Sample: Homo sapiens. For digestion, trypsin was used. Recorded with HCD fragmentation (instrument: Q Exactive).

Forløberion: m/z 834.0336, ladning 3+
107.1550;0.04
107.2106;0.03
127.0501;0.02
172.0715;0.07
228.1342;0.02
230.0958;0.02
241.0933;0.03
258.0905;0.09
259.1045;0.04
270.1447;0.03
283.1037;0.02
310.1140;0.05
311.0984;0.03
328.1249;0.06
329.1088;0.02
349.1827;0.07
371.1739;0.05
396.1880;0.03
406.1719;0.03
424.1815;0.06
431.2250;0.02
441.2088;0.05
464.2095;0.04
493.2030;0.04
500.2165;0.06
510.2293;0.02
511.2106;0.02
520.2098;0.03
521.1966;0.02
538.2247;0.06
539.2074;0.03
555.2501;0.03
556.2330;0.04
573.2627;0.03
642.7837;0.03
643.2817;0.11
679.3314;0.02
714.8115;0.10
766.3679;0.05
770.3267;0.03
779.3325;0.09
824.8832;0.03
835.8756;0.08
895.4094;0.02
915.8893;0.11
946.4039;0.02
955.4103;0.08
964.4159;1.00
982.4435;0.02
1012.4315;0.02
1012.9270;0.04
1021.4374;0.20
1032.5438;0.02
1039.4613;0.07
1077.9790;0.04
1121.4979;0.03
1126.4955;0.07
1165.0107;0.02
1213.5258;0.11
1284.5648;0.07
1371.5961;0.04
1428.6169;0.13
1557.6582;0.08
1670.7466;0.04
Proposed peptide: GNSSLNPC(+57.02)LEGSASSGSESSKDSSR
Probability correct: 99%
Modified residues: carbamidomethylation on C8; Elemental formula: C95H158N32O45S; Intensity explained: 81%; Protein: Methylenetetrahydrofolate reductase (NADPH) (MTHFR, P42898); Observed mass: 2499.079 Da
Interpreted peaks:
107.1550;0.04 ?
107.2106;0.03 ?
127.0501;0.02 ?
172.0715;0.07 b2
228.1342;0.02 internal LN
230.0958;0.02 internal PC(+57.02)-CO
241.0933;0.03 b3-H2O
258.0905;0.09 internal PC(+57.02)
259.1045;0.04 b3
270.1447;0.03 ?
283.1037;0.02 ?
310.1140;0.05 ?
311.0984;0.03 ?
328.1249;0.06 b4-H2O
329.1088;0.02 b4-NH3
349.1827;0.07 y3
371.1739;0.05 internal PC(+57.02)L
396.1880;0.03 ?
406.1719;0.03 ?
424.1815;0.06 ?
431.2250;0.02 ?
441.2088;0.05 b5-H2O
464.2095;0.04 y4
493.2030;0.04 ?
500.2165;0.06 internal PC(+57.02)LE
510.2293;0.02 ?
511.2106;0.02 ?
520.2098;0.03 ?
521.1966;0.02 ?
538.2247;0.06 ?
539.2074;0.03 ?
555.2501;0.03 b6-H2O
556.2330;0.04 b6-NH3
573.2627;0.03 b6
642.7837;0.03 y13²⁺
643.2817;0.11 ?
679.3314;0.02 y6
714.8115;0.10 y15²⁺
766.3679;0.05 y7
770.3267;0.03 y16-H2O²⁺
779.3325;0.09 y16²⁺
824.8832;0.03 ?
835.8756;0.08 y17²⁺
895.4094;0.02 y8
915.8893;0.11 y18²⁺
946.4039;0.02 ?
955.4103;0.08 y19-H2O²⁺
964.4159;1.00 y19²⁺
982.4435;0.02 y9
1012.4315;0.02 y20-H2O²⁺
1012.9270;0.04 y20-NH3²⁺
1021.4374;0.20 y20²⁺
1032.5438;0.02 ?
1039.4613;0.07 y10
1077.9790;0.04 y21²⁺
1121.4979;0.03 y22²⁺
1126.4955;0.07 y11
1165.0107;0.02 y23²⁺
1213.5258;0.11 y12
1284.5648;0.07 y13
1371.5961;0.04 y14
1428.6169;0.13 y15
1557.6582;0.08 y16
1670.7466;0.04 y17